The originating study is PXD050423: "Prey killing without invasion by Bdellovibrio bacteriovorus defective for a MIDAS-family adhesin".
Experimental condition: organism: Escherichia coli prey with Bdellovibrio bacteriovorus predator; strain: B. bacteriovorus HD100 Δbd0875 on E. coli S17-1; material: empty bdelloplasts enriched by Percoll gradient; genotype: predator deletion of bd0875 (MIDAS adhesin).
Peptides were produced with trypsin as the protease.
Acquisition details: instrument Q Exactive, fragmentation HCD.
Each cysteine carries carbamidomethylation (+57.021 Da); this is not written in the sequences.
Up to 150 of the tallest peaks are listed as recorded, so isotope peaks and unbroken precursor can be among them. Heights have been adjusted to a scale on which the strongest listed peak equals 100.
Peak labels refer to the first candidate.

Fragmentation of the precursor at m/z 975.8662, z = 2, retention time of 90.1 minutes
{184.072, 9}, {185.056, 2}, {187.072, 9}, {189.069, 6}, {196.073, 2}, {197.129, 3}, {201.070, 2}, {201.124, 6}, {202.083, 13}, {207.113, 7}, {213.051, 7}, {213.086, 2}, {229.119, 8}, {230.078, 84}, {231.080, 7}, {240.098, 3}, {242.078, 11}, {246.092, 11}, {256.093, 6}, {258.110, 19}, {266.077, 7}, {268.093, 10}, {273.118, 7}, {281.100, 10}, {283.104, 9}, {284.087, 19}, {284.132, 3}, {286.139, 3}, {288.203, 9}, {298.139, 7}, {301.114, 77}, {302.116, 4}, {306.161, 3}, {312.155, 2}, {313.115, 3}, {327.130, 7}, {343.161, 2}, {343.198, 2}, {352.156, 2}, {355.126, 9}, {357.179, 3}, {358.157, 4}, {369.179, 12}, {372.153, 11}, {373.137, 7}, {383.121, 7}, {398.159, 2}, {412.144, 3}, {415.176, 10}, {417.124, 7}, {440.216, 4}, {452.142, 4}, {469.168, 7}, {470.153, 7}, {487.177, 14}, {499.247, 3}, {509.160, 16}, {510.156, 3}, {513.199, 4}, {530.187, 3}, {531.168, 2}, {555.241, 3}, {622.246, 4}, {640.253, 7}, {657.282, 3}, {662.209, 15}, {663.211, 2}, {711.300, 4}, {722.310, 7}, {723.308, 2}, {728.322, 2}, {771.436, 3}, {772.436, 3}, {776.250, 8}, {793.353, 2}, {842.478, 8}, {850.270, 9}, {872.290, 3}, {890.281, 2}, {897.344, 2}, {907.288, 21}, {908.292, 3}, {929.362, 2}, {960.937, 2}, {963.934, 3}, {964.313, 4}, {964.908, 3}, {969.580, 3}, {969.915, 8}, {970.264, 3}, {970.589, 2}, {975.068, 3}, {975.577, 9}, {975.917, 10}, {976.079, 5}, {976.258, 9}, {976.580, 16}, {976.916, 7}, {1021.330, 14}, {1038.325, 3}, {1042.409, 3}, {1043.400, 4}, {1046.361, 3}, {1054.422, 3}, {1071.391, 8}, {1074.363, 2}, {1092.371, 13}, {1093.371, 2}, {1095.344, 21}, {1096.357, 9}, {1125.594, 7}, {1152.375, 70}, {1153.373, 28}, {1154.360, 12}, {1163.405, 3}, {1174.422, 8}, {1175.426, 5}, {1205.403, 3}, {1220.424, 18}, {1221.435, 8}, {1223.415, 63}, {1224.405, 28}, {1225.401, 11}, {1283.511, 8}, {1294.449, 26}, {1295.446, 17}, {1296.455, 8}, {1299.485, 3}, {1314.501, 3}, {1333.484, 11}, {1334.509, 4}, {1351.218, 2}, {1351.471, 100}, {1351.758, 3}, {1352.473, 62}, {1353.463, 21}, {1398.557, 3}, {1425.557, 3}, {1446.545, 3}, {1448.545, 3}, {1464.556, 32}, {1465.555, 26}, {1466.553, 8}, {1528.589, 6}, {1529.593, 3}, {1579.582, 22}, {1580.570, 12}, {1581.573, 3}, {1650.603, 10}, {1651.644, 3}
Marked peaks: no ion series assigned
Top hit: unknown
Measured neutral mass: 1949.718 Da